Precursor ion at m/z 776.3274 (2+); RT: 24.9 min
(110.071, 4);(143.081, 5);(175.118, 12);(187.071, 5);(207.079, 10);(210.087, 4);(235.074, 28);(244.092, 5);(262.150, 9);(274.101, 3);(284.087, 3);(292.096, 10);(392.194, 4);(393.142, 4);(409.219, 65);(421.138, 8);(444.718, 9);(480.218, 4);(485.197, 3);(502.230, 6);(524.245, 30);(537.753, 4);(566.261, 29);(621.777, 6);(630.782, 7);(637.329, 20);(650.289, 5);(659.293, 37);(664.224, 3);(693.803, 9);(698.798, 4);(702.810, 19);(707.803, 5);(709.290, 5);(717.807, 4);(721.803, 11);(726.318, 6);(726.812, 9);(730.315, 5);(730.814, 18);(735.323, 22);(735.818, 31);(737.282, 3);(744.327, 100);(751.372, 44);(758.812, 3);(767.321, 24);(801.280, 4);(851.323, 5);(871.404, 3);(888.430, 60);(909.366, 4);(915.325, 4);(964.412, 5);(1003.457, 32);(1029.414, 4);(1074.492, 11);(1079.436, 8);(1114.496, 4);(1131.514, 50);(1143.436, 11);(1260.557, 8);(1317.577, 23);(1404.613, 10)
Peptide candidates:
  M(+15.99)SGEGADHNIDFSR - 99%
Theoretical neutral mass: 1550.6420 Da | Precursor mass error: -1.1 ppm | Matched intensity: 84% | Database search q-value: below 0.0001 | Precursor neutral mass: 1550.640 Da
Ion assignments: 110.071 is imm H | 175.118 is y1 | 187.071 is internal GE | 207.079 is a2 | 235.074 is b2 | 244.092 is internal GEG | 262.150 is y2 | 274.101 is internal SGE | 292.096 is b3 | 392.194 is y3-NH3 | 393.142 is a4 | 409.219 is y3 | 421.138 is b4 | 444.718 is y7++ | 480.218 is internal DHNI | 485.197 is b6-CH4SO | 502.230 is y8++ | 524.245 is y4 | 537.753 is y9++ | 566.261 is y10++ | 621.777 is y11-H2O++ | 630.782 is y11++ | 637.329 is y5 | 650.289 is y12-H2O++ | 659.293 is y12++ | 664.224 is b7 | 693.803 is y13-H2O++ | 702.810 is y13++ | 737.282 is b8-CH4SO | 744.327 is prec-CH4SO++ | 751.372 is y6 | 767.321 is prec-H2O++ | 801.280 is b8 | 851.323 is b9-CH4SO | 871.404 is y7-NH3 | 888.430 is y7 | 915.325 is b9 | 964.412 is b10-CH4SO | 1003.457 is y8 | 1074.492 is y9 | 1079.436 is b11-CH4SO | 1114.496 is y10-NH3 | 1131.514 is y10 | 1143.436 is b11 | 1260.557 is y11 | 1317.577 is y12 | 1404.613 is y13

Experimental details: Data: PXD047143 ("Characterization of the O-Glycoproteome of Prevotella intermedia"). Sample organism: Prevotella intermedia ATCC 25611 = DSM 20706. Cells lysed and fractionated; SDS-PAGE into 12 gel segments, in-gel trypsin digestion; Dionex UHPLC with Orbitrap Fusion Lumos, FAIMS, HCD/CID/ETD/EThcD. Recorded for this sample: strain: ATCC 25611. The proteins underwent trypsin digestion. The data come from Orbitrap Fusion Lumos.